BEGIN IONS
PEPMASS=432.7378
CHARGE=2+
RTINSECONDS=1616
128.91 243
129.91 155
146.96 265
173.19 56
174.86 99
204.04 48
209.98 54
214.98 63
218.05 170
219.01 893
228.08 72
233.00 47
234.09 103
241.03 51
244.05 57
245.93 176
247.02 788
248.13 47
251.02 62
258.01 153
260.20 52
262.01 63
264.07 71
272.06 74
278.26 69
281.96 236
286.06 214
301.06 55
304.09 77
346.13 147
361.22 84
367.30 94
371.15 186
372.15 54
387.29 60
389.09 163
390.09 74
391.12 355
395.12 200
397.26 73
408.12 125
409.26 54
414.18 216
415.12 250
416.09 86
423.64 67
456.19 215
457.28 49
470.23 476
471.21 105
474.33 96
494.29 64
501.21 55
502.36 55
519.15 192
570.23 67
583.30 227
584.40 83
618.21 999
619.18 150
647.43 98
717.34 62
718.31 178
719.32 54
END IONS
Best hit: VFVQPM[+15.9949]K [0.95]
Molecular formula: C40H65N9O10S
Calculated monoisotopic mass: 863.4575 Da
Precursor error: +4.1 ppm
Bonds covered: 4 of 6
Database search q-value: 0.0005
From protein: Tryptophan synthase alpha chain (trpA, P0A877)
Precursor neutral mass: 863.461 Da
Fragment matches: 146.96 y1, 391.12 y3, 519.15 y4, 618.21 y5, 247.02 b2, 346.13 b3, 718.31 b6, 456.19 b4-18, 219.01 a2, 423.64 parent-18^2, 619.18 y5+i, 719.32 b6+i

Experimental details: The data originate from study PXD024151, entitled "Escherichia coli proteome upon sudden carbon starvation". The sample is from Escherichia coli. Sample details: material: cells. The proteins had been digested by trypsin. These are CID spectra acquired on LTQ Orbitrap Elite. Low-resolution MS/MS; allow 0.5 m/z on fragment masses.